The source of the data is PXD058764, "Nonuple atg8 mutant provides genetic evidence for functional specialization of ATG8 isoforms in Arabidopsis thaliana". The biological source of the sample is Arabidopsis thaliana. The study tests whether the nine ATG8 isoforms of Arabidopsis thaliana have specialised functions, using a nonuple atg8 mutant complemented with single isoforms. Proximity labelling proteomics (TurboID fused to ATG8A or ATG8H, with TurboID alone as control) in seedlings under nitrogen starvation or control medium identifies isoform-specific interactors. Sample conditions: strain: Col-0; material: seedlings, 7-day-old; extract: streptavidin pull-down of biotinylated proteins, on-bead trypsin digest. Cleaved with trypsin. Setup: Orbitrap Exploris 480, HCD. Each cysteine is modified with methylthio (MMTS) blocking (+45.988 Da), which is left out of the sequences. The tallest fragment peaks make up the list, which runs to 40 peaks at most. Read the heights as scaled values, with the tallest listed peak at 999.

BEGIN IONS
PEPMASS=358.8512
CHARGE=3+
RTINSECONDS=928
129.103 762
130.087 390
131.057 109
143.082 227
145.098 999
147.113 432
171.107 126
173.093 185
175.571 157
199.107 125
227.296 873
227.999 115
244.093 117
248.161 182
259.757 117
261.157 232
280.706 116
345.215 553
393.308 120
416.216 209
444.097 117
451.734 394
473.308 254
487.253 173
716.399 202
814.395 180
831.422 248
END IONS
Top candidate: TAADNEKPTK
Chance of being right: 99%
Modified residues: none | Molecular formula: C44H75N13O18 | Calculated mass: 1073.5353 Da | Mass error: -3.3 ppm | Explained intensity: 73% | Bonds covered: 8 of 9 | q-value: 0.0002
Fragment ions:
y1-H2O: 129.103
y1-NH3: 130.087
internal AA: 143.082
a2: 145.098
y1: 147.113
b2: 173.093
internal PT: 199.107
internal NE: 244.093
y2: 248.161
y3: 345.215
y7^2: 416.216
y8^2: 451.734
y4: 473.308
y9^2: 487.253
y6: 716.399
y7-NH3: 814.395
y7: 831.422